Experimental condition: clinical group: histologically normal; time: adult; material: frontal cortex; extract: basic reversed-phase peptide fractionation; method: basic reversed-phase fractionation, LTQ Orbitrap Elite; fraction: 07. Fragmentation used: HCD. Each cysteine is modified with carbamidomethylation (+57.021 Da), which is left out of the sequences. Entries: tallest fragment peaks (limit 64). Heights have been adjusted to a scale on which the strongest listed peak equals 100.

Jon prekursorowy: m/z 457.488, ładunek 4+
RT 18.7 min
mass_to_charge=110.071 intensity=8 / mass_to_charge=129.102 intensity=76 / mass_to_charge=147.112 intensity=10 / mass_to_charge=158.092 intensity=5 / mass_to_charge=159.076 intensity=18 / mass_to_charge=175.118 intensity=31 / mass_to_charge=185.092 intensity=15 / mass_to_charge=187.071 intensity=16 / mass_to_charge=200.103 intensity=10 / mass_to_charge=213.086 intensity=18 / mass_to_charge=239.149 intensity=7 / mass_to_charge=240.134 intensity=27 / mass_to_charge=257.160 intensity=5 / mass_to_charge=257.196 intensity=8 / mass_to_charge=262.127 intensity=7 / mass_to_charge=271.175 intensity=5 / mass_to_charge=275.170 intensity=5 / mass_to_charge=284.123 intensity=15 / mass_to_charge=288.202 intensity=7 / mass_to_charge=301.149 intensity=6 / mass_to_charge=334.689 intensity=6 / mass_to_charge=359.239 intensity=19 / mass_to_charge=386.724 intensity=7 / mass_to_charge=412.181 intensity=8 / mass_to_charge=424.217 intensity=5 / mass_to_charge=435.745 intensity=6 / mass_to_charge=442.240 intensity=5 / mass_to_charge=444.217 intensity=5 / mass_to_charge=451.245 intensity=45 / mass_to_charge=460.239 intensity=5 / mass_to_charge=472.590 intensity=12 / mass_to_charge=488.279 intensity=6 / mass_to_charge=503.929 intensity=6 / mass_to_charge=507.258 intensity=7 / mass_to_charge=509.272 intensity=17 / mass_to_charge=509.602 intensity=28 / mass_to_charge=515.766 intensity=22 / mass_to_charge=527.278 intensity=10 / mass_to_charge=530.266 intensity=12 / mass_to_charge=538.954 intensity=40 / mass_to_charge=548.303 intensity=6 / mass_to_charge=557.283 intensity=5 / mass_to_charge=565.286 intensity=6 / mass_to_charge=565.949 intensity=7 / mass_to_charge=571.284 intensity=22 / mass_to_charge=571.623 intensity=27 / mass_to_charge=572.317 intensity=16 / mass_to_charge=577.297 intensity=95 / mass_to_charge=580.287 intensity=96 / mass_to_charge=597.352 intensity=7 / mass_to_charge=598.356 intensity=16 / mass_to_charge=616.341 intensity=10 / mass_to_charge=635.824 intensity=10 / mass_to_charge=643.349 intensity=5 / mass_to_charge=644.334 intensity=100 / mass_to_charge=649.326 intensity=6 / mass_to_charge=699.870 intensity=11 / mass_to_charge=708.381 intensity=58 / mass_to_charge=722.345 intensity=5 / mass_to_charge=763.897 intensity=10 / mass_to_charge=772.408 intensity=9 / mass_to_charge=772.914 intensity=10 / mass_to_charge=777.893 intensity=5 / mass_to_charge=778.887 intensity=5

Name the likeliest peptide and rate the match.
PDAQKKEEERQEALR
Chance of being right: 99%

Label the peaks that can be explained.
  644.334 y10^2
  580.287 y9^2
  577.297 y14^3
  708.381 y11^2
  451.245 y7^2
  538.954 y13^3
  175.118 y1
  571.284 y9-H2O^2
  515.766 y8^2
  359.239 y3
  213.086 b2
  159.076 internal DA-CO
  187.071 internal DA
  185.092 a2
  284.123 b3
  472.590 y11^3
  699.870 y11-NH3^2
  200.103 internal AQ
  772.914 y12^2 13C
  635.824 y10-NH3^2
  616.341 y5
  763.897 y12-NH3^2
  772.408 y12^2
  257.196 internal KK
  412.181 b4
  386.724 y6^2
  262.127 b5-NH3^2
  288.202 y2
  507.258 y8-NH3^2
  334.689 b6^2
  488.279 y4
  257.160 internal QK
  271.175 y2-NH3
  158.092 y1-NH3
  442.240 y7-H2O^2

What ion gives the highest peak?
Peak at m/z 644.334, assigned y10^2: the last 10 residues (KEEERQEALR), charge 2+.